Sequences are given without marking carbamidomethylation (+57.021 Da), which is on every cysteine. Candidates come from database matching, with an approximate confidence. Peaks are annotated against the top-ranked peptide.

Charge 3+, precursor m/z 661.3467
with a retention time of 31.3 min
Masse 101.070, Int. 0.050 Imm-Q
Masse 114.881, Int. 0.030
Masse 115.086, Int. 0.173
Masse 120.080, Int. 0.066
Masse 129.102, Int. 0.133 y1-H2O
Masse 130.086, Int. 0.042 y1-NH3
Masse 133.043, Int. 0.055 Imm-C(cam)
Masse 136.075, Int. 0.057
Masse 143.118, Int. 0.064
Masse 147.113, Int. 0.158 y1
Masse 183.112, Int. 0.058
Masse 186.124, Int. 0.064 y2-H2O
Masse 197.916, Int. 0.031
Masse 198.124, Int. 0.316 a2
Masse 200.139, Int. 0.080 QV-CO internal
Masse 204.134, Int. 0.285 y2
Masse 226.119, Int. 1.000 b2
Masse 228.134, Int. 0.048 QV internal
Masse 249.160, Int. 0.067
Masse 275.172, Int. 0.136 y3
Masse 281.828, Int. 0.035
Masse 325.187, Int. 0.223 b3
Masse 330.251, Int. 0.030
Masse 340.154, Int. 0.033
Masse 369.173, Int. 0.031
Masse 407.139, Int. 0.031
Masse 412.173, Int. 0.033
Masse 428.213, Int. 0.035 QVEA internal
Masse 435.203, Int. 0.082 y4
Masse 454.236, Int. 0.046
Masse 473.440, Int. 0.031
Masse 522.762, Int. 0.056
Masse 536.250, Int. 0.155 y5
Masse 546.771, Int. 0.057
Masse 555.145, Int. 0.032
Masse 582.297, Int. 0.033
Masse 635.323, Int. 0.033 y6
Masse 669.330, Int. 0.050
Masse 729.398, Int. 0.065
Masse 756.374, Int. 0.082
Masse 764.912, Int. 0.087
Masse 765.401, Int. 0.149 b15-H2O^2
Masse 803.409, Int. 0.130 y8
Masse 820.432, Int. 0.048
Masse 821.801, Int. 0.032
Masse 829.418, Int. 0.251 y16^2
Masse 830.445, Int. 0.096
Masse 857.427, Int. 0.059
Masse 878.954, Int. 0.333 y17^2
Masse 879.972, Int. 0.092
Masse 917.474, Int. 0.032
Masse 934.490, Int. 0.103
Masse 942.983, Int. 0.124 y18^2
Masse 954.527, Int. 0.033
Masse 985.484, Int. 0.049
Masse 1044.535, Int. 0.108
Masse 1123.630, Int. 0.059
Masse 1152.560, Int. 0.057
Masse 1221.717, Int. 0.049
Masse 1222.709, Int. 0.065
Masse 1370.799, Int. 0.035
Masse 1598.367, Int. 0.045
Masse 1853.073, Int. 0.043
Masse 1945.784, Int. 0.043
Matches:
- PQVEASSPRLNPAVTCAGK - strong
Molecular formula: C83H140N26O28S; Monoisotopic mass: 1981.0051 Da; Precursor error: +6.6 ppm; Intensity explained: 63%; Bonds covered: 10 of 18; Source protein: Serine/threonine-protein kinase Nek9 (NEK9, Q8TD19); Position in protein: 863-881; Measured neutral mass: 1981.018 Da; Residues the ladder does not order: E4-N11, P12-A13

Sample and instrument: Material from Homo sapiens was analysed. Proteins were cut into peptides with trypsin. MS2 fragmentation method: HCD.